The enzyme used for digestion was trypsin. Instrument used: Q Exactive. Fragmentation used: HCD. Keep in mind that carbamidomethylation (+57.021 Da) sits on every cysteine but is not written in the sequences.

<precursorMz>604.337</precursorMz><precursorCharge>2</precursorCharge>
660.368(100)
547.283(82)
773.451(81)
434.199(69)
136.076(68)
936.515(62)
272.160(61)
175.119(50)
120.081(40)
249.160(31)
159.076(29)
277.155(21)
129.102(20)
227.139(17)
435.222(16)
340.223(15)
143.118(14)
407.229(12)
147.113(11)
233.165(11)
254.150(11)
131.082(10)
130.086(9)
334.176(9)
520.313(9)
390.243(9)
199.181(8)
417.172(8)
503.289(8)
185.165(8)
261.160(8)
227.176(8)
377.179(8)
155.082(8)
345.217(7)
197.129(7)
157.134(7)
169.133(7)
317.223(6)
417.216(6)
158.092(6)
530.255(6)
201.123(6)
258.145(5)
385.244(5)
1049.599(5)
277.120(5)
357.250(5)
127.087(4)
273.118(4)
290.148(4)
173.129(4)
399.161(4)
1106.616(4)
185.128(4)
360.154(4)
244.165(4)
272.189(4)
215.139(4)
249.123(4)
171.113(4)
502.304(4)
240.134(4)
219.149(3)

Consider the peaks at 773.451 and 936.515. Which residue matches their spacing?
That is a gap of 163.064, so it matches tyrosine (Y) (residue mass 163.063).

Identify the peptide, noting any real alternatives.
TGLYLLLGSDR
Estimated probability: 0.99

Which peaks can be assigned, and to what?
660.37 y6, 547.28 y5, 773.45 y7, 434.20 y4, 136.08 immonium Y, 936.52 y8, 272.16 b3, 175.12 y1, 249.16 internal LY-CO, 159.08 b2, 277.16 internal LY, 435.22 b4, 143.12 internal GL-CO, 407.23 a4, 254.15 b3-H2O, 131.08 a2, 334.18 internal GLY, 199.18 internal LL-CO, 417.17 y4-NH3, 227.18 internal LL, 377.18 y3, 417.22 b4-H2O, 158.09 y1-NH3, 530.26 y5-NH3, 258.15 internal LGS, 1049.60 y9, 273.12 y2-NH3, 290.15 y2, 1106.62 y10, 360.15 y3-NH3, 244.17 a3, 171.11 internal GL, 240.13 internal LGS-H2O

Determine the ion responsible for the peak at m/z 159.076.
The peak at m/z 159.076 is b2: the first 2 residues (TG), charge 1+.

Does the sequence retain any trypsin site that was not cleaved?
Zero missed sites.

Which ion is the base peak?
m/z 660.368, ion y6, the last 6 residues (LLGSDR), charge 1+.